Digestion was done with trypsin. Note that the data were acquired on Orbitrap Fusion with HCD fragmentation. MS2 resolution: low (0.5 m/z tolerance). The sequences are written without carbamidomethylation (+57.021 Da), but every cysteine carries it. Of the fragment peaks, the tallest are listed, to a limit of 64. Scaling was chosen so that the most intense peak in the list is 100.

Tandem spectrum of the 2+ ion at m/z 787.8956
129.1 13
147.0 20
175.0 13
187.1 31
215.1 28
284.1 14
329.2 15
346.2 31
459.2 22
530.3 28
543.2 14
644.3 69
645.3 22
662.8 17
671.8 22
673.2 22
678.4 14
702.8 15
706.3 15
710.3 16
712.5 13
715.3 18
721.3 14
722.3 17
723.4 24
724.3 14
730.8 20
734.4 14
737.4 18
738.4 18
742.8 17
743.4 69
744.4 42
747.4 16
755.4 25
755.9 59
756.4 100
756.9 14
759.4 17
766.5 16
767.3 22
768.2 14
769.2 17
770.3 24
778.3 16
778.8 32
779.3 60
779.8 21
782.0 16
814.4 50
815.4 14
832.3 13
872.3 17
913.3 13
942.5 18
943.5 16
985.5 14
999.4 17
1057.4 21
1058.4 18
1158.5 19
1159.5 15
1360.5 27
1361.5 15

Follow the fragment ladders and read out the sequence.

The precursor ion (m/z 787.8956, charge 2+) has a neutral mass of 1573.777 Da.

Stepping through the y ions from the C-terminus, beginning from water plus a proton (19.018):
y1 175.0: +156.0 = R
y3 346.2: +171.2 = perhaps G + N (order unknown)
y4 459.2: +113.0 = L/I
y5 530.3: +71.1 = A
y6 644.3: +114.0 = N
y7 743.4: +99.1 = V
y8 814.4: +71.0 = A
y9 942.5: +128.1 = K/Q
y10 1057.4: +114.9 = D
y11 1158.5: +101.1 = T
y13 1360.5: +202.0 = perhaps A + M, or D + S, or T + T (order unknown)
Spacing between the final y ion and MH+: 214.3 = perhaps D + V, or L/I + T (order unknown)

b series, reading in from the N-terminus, initial value a proton (1.007):
b2 215.1: +214.1 = perhaps D + V, or L/I + T (order unknown)
b? 832.3: +617.2 = an unread stretch

So far the sequence reads [214.1 Da][202.0 Da]TD(K/Q)AVNAL[171.2 Da]R, with masses in place of the unread parts. Leu and Ile weigh the same, so both are written L.

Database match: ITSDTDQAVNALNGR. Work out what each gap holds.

The gap of 214.1 is IT, calculated 214.132.
The gap of 202.0 is SD, calculated 202.059.
The gap of 171.2 is NG, calculated 171.064.
The peptide's calculated mass is 1573.770 Da.

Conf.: 99%
Annotated peaks:
m/z 175.0: y1
m/z 187.1: a2
m/z 215.1: b2
m/z 284.1: b3-H2O
m/z 346.2: y3
m/z 459.2: y4
m/z 530.3: y5
m/z 644.3: y6
m/z 645.3: y6 isotope
m/z 743.4: y7
m/z 744.4: y7 isotope
m/z 778.8: precursor-H2O++
m/z 814.4: y8
m/z 815.4: y8 isotope
m/z 832.3: b8
m/z 913.3: b9-H2O
m/z 942.5: y9
m/z 1057.4: y10
m/z 1158.5: y11
m/z 1159.5: y11 isotope
m/z 1360.5: y13
m/z 1361.5: y13 isotope